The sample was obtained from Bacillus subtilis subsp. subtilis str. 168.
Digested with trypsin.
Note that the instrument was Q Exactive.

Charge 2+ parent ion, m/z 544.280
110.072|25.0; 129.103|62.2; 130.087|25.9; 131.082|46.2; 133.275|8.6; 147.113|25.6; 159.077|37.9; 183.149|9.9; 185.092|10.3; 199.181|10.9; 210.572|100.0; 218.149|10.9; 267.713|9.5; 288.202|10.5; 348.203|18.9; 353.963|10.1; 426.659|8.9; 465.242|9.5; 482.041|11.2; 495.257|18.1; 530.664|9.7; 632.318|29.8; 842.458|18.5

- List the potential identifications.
  1. SASPIHYNAK - firm

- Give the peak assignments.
  m/z 147.11: y1
m/z 218.15: y2
m/z 495.26: y4
m/z 632.32: y5
m/z 842.46: y7
m/z 465.24: y8^2
m/z 159.08: b2
m/z 129.10: y1-H2O
m/z 130.09: y1-NH3
m/z 131.08: a2
m/z 185.09: internal-SP
m/z 348.20: internal-PIH
m/z 110.07: imm. H

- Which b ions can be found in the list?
  b2.

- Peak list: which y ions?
  y1, y2, y4, y5, y7 and y8.